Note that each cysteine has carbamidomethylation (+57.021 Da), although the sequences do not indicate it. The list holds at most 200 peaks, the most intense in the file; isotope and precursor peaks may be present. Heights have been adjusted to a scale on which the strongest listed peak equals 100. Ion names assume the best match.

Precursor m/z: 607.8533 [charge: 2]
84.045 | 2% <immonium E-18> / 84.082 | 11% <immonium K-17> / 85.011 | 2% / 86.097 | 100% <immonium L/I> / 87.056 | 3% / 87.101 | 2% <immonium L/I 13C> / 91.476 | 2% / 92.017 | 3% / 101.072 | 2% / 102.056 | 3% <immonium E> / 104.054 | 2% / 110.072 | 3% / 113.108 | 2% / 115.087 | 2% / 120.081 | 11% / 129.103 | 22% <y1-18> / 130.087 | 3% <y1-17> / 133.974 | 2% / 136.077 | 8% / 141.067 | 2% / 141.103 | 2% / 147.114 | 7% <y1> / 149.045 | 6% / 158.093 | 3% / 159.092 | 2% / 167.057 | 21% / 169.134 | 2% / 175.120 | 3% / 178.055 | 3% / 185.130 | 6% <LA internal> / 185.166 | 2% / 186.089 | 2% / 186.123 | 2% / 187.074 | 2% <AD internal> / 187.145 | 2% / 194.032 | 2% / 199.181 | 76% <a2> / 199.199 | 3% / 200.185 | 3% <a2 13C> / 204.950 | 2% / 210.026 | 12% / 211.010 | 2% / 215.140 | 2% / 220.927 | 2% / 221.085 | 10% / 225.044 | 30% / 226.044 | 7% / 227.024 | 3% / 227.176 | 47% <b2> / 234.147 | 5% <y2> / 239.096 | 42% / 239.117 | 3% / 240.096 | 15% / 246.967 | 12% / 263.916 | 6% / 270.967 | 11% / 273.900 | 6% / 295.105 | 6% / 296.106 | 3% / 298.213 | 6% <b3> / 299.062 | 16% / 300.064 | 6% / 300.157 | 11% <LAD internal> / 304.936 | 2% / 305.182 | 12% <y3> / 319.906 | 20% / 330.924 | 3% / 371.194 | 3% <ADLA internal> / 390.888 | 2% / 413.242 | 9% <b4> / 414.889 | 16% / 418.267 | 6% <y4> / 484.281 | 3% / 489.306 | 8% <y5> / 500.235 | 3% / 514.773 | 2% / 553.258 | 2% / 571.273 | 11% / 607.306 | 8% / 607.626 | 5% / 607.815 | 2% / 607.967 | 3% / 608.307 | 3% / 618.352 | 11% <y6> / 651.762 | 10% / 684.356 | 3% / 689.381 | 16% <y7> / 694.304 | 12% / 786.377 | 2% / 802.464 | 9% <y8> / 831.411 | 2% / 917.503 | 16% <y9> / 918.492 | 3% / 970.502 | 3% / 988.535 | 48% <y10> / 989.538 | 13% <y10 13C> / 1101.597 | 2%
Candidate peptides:
1. LLADLAEAIASK 0.99
PTMs: none | Chemical formula: C54H95N13O18 | Monoisotopic mass: 1213.6918 Da | Mass error: +0.2 ppm | Explained intensity: 53% | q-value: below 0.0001

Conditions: The peptides result from digestion with trypsin. Acquisition instrument: Q Exactive.